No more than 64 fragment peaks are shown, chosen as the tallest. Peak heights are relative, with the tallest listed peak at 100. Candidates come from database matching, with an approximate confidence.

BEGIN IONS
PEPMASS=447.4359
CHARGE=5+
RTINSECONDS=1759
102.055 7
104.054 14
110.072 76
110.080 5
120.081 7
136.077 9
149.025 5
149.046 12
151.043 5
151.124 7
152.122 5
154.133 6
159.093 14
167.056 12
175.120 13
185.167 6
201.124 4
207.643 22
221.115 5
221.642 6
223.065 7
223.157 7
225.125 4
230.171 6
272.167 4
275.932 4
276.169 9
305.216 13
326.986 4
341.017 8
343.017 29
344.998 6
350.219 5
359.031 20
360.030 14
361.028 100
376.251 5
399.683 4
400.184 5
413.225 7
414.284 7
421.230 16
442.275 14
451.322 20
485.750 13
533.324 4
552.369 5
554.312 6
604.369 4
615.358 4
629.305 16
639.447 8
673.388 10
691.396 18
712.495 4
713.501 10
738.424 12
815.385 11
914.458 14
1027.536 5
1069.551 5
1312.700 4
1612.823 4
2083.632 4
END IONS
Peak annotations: y1 175.12, y2 276.17, y3 413.23, y5 629.31, y6 815.39, y7 914.46, y8 1027.54, b1 442.28, b1²⁺ 221.64, b5²⁺ 421.23, b6²⁺ 485.75, b7 1069.55, y6-NH3²⁺ 399.68, a1 414.28, internal VHI 350.22, internal LGND 400.18, E immonium 102.06, H immonium 110.07, W immonium 159.09, cleaved tag 305.22
What it could be:
#1 (tmtpro)-HLGNDEVHIVWSEHTR	firm, 99%
Precursor error: +3.2 ppm
Matched intensity: 36%
From protein: Ral GTPase-activating protein subunit alpha-1 (Ralgapa1, Q6GYP7)
Organism: Mus musculus
Neutral mass: 2232.143 Da

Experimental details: Sample origin: Mus musculus. Medial prefrontal cortex lysed in SDS buffer with protease inhibitors, reduced with DTT, alkylated with iodoacetamide, acetone precipitated, digested, TMT labelled; LC-MS/MS on Orbitrap Fusion Lumos. Recorded for this sample: material: medial prefrontal cortex. Digested with trypsin. Data were collected on Orbitrap Fusion Lumos.